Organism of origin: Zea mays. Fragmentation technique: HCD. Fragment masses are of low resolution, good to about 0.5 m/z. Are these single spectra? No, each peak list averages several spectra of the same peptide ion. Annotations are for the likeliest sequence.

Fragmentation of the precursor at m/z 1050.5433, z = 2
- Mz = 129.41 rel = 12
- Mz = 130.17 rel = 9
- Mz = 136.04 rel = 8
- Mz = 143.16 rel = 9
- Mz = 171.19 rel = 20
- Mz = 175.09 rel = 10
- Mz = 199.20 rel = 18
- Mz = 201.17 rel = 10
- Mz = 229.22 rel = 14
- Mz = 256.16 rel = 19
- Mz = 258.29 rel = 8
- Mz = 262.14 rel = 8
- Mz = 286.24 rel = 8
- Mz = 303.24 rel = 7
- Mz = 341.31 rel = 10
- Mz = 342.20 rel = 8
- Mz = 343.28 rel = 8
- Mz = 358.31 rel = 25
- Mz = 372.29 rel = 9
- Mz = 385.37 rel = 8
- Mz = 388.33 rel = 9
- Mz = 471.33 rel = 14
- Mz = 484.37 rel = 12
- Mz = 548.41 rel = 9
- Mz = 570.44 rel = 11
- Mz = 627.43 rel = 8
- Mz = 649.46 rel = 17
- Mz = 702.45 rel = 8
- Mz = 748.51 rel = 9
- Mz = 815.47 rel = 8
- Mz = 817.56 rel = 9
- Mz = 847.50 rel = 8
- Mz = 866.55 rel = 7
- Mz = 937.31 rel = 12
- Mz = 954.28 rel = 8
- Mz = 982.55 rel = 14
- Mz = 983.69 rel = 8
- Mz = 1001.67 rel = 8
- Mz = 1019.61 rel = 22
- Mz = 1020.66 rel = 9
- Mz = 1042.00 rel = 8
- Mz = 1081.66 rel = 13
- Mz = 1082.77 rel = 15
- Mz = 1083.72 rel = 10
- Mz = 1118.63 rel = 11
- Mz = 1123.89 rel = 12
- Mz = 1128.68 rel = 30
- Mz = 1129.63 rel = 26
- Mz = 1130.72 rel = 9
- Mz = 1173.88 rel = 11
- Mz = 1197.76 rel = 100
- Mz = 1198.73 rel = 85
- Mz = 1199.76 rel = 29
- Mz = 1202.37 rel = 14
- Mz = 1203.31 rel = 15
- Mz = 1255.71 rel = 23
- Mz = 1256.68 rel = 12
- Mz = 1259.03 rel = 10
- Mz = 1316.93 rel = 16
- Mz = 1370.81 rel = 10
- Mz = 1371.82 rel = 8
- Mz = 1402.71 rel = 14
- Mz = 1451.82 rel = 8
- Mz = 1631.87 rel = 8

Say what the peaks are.
- 388.33: y(3) +LQK
- 548.41: y(4) +C[Carbamidomethyl]
- 649.46: y(5) +T
- 748.51: y(6) +V
- 847.50: y(7) +V
- 1019.61: y(9) +GD
- 1118.63: y(10) +V
- 1255.71: y(11) +H
- 1402.71: y(12) +F
- 815.47: y(14)²⁺ +VQ
- 229.22: b(2) +VE
- 358.31: b(3) +E
- 471.33: b(4) +I
- 570.44: b(5) +V
- 982.55: b(8) +QFH
- 1081.66: b(9) +V
- 627.43: b(11)²⁺ +GD
- 1451.82: b(13) +VV
- 258.29: y(2)-NH3
- 1001.67: y(9)-H2O
- 201.17: a(2)
- 817.56: a(7)
- 983.69: b(8) M+1
- 1020.66: y(9) M+1
- 1256.68: y(11) M+1

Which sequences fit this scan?
VEEIVQFHVGDVVTC[Carbamidomethyl]LQK 0.99

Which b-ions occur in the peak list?
b2, b3, b4, b5, b8, b9, b11 and b13.

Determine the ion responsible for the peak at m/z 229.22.
At m/z 229.22 the ion is b(2), which denotes the first 2 residues (VE), charge 1+.